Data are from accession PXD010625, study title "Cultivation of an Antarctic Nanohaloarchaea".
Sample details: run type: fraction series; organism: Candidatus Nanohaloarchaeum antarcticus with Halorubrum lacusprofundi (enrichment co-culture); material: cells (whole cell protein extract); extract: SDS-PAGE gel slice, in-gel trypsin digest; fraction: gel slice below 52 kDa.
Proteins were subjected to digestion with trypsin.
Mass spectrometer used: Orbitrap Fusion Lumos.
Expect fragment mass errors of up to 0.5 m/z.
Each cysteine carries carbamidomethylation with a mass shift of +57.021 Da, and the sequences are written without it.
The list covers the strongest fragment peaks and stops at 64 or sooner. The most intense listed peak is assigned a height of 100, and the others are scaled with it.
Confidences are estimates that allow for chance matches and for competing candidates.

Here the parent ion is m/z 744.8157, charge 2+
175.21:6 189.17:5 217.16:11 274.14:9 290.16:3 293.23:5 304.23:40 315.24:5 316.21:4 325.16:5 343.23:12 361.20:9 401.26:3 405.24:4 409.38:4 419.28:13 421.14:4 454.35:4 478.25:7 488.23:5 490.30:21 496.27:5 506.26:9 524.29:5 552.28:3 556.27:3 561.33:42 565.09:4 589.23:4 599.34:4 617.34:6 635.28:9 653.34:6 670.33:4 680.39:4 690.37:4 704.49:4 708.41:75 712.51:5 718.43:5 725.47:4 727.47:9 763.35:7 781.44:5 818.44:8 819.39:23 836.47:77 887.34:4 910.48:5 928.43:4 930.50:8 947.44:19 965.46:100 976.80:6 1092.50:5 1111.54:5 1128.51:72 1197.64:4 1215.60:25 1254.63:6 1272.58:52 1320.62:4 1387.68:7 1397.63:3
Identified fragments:
y1	175.21
y2	304.23
y3	419.28
y4	490.30
y5	561.33
y6	708.41
y7	836.47
y8	965.46
y9	1128.51
y10	1215.60
y11	1272.58
y12	1387.68
b2	217.16
b3	274.14
b4	361.20
b5	524.29
b6	653.34
b7	781.44
b8	928.43
y3-H2O	401.26
y6-H2O	690.37
y7-H2O	818.44
y7-NH3	819.39
y8-H2O	947.44
y9-NH3	1111.54
y10-H2O	1197.64
y11-H2O	1254.63
b4-H2O	343.23
b5-H2O	506.26
b6-H2O	635.28
b7-H2O	763.35
b8-H2O	910.48
a2	189.17
a5	496.27
Candidates, best first:
  TDGSYEQFAADER: very high, 99%
PTMs: none
Formula: C62H89N17O26
Precursor mass error: +0.3 ppm
Matched intensity: 84%
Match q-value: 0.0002
Neutral mass: 1487.617 Da